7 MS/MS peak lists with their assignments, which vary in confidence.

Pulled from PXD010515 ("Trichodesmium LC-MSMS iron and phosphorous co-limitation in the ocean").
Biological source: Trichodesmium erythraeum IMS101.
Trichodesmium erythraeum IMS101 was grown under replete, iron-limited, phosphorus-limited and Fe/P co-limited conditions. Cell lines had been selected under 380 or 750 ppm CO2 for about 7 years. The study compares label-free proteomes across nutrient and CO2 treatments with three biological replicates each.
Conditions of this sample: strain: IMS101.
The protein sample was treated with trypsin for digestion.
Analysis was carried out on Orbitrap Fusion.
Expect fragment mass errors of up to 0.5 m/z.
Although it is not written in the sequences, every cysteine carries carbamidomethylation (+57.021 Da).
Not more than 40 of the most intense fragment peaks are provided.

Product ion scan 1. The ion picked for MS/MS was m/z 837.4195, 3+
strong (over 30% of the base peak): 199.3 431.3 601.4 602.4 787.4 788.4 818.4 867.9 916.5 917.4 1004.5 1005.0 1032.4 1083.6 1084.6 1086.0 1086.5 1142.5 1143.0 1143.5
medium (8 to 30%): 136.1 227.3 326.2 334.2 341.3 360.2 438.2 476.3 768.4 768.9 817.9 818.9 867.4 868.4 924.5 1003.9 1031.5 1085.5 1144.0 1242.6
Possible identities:
1) LINYCLVVGGTGPLDEWGIAGQR, carrying a sodium ion in place of a proton (+21.982 Da) at an undetermined site, strong
Fragment assignments:
mz,ion
360.2,y3 +GQR
431.3,y4 +A
601.4,y6 +GI
787.4,y7 +W
916.5,y8 +E
768.4,y15^2+
818.4,y16^2+ +V
867.9,y17^2+ +V
924.5,y18^2+ +L
1004.5,y19^2+ +C
1086.0,y20^2+ +Y
1143.0,y21^2+ +N
227.3,b2 +LI
341.3,b3 +N
1032.4,b9
1031.5,b19-H2O^2+
199.3,a2
476.3,a4
136.1,Imm-Y

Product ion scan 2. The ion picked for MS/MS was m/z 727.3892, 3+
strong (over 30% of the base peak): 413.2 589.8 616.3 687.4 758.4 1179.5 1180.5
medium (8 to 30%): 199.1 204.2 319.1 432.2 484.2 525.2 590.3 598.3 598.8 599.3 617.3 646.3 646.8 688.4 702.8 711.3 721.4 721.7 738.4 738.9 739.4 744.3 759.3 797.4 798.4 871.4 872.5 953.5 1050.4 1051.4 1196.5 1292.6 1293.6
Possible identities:
1) QSLENRPLEELLAAPSIN[Deamidated]GK, strong
Chemical formula: C94H158N26O33
Monoisotopic mass: 2179.1485 Da
Cleavages seen: 9 of 19
Stretches of unproven order: Q1-P7, L8-E10, P15-S16, G19-K20
Fragment assignments:
mz,ion
204.2,y2 +GK
319.1,y3 +N[Deamidated]
432.2,y4 +I
616.3,y6 +PS
687.4,y7 +A
758.4,y8 +A
871.4,y9 +L
413.2,b7^2+
1196.5,b10 +LEE
598.8,b10^2+
598.3,y6-H2O
711.3,b6-NH3
1050.4,b9-NH3
589.8,b10-H2O^2+
646.3,b11-H2O^2+
702.8,b12-H2O^2+
738.4,b13-H2O^2+
797.4,a7
484.2,y10-NH3^2+ or y10-H2O^2+
721.7,p-H2O^3+
617.3,y6 isotope
688.4,y7 isotope
759.3,y8 isotope
872.5,y9 isotope
1051.4,b9-NH3 isotope

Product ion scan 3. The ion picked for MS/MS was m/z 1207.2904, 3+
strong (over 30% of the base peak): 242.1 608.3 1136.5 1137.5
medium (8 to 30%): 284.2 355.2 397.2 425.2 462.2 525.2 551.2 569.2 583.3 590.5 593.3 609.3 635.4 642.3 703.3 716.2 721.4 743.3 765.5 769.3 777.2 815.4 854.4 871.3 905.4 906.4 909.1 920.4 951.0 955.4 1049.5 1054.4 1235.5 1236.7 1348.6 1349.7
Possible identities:
1) QLLSPLGEQFFYM[Oxidation]ENIASSVLVSEAQLPNLHK with an M+1 precursor, strong
Chemical formula: C164H256N40O50S
Monoisotopic mass: 3617.8440 Da
Cleavages seen: 10 of 31
Stretches of unproven order: Q1-L2, S4-V20, V22-S23, A25-Q26, P28-N29, H31-K32
Fragment assignments:
mz,ion
284.2,y2 +HK
397.2,y3 +L
608.3,y5 +PN
721.4,y6 +L
920.4,y8 +AQ
1049.5,y9 +E
525.2,y9^2+
1235.5,y11 +VS
1348.6,y12 +L
242.1,b2 +QL
355.2,b3 +L
425.2,b4-NH3 or y7^2+
1136.5,y10 or b20^2+
609.3,y5 isotope
1236.7,y11 isotope
1349.7,y12 isotope

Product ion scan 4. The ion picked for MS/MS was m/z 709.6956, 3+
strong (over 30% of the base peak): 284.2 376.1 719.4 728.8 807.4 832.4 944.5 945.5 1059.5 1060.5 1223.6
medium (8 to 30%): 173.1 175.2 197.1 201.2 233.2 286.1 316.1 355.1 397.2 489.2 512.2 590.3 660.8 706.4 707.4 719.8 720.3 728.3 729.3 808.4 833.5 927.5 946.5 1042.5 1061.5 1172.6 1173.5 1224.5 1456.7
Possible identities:
1) DGISLDAPGEIN[Deamidated]HTGTLIFR, strong
Chemical formula: C93H147N25O32
Monoisotopic mass: 2126.0644 Da
Cleavages seen: 9 of 19
Stretches of unproven order: D1-G2, S4-A7, P8-E10, G15-F19
Fragment assignments:
mz,ion
175.2,y1 +R
706.4,y6
807.4,y7 +T
944.5,y8 +H
1059.5,y9 +N[Deamidated]
1172.6,y10 +I
728.8,y13^2+ +PGE
173.1,b2 +DG
286.1,b3 +I
660.8,b13^2+
927.5,y8-NH3
1042.5,y9-NH3
719.4,y13-H2O^2+
355.1,b4-H2O
707.4,y6 isotope
808.4,y7 isotope
1173.5,y10 isotope

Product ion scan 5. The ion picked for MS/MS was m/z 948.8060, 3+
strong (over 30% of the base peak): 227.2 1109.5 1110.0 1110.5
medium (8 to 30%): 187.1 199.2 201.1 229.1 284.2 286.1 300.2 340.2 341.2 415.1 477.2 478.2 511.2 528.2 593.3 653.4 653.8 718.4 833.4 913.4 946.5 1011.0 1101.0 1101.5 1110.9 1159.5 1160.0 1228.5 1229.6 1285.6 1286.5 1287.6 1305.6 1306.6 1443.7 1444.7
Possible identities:
1) DLGELVPTPTNETGN[Deamidated]NVGLLTDDRFR, very weak
2) DLGELVPTPTN[Deamidated]ETGNNVGLLTDDRFR, very weak
3) DLGELVPTPTNETGNN[Deamidated]VGLLTDDRFR, very weak
Localization is not certain.
Fragment assignments for the first candidate:
mz,ion
478.2,y3 +RFR
593.3,y4 +D
1305.6,y11
653.8,y11^2+
1011.0,y18^2+
1110.0,y20^2+ +PT
1159.5,y21^2+ +V
229.1,b2 +DL
286.1,b3 +G
415.1,b4 +E
528.2,b5 +L
511.2,b5-NH3
201.1,a2
1101.0,y20-NH3^2+ or y20-H2O^2+
1306.6,y11 isotope

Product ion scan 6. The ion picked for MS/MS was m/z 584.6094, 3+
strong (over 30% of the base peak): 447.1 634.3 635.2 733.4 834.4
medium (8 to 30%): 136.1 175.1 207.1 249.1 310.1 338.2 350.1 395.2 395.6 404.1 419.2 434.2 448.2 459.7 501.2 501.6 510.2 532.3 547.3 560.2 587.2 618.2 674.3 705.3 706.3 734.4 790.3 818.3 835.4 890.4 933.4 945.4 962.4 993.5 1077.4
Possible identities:
1) HGDHLN[Deamidated]DQTVSLCVR, strong
Chemical formula: C71H114N24O26S
Monoisotopic mass: 1750.8057 Da
Cleavages seen: 11 of 14
Stretches of unproven order: H1-D3, C13-V14
Fragment assignments:
mz,ion
175.1,y1 +R
434.2,y3 +CV
547.3,y4 +L
634.3,y5 +S
733.4,y6 +V
834.4,y7 +T
962.4,y8 +Q
1077.4,y9 +D
310.1,b3 +HGD
447.1,b4 +H
560.2,b5 +L
338.2,b6^2+ +N[Deamidated]
790.3,b7 +D
395.6,b7^2+
459.7,b8^2+ +Q
510.2,b9^2+ +T
945.4,y8-NH3
501.2,b9-H2O^2+
448.2,b4 isotope
635.2,y5 isotope
734.4,y6 isotope
835.4,y7 isotope

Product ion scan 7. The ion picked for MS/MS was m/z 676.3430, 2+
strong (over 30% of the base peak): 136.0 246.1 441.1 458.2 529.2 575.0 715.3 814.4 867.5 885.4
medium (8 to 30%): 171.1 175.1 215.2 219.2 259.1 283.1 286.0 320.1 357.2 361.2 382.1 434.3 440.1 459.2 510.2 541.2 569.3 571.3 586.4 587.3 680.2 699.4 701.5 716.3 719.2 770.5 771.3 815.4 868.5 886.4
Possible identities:
1) GVYFAVWAPN[Deamidated]AR, very strong
Chemical formula: C65H90N16O16
Monoisotopic mass: 1350.6721 Da
Cleavages seen: 9 of 11
Stretches of unproven order: G1-Y3
Fragment assignments:
mz,ion
175.1,y1 +R
246.1,y2 +A
361.2,y3 +N[Deamidated]
458.2,y4 +P
529.2,y5 +A
715.3,y6 +W
814.4,y7 +V
885.4,y8 +A
320.1,b3 +GVY
440.1,y4-H2O
441.1,y4-NH3
510.2,a5
136.0,Imm-Y
716.3,y6 isotope
815.4,y7 isotope
886.4,y8 isotope